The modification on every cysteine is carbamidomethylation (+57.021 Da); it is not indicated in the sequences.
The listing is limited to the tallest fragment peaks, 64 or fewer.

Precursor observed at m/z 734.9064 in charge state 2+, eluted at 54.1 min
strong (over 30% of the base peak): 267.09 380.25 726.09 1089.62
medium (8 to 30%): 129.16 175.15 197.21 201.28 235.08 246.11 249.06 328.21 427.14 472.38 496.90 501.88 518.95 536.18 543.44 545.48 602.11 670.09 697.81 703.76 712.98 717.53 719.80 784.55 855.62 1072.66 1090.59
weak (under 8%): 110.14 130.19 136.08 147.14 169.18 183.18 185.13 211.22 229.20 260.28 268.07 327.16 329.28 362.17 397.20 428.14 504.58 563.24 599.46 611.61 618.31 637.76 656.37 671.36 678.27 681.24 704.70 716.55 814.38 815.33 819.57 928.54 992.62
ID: EHIPHAQLAPLSR (confidence 99%)
Mods: none | Precursor mass error: +2.5 ppm | Backbone bonds with an ion: 9 of 12 | Precursor neutral mass: 1467.798 Da | Stretches of unproven order: E1-H2, P10-S12
Peak annotations: 175.15: y1; 472.38: y4; 543.44: y5; 656.37: y6; 784.55: y7; 855.62: y8; 992.62: y9; 496.90: y9^2; 1089.62: y10; 545.48: y10^2; 602.11: y11^2; 267.09: b2; 380.25: b3; 1072.66: y10-NH3; 249.06: b2-H2O; 362.17: b3-H2O; 726.09: precursor-H2O^2; 110.14: immonium H; 1090.59: y10 13C

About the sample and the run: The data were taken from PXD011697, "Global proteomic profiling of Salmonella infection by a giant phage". Sample from Salmonella phage SPN3US. The sample: material: cells; medium: M9CA medium with glucose. Digest: trypsin. Mass spectrometer: Orbitrap Fusion Lumos. Fragments were measured at unit resolution, so match them within 0.5 m/z.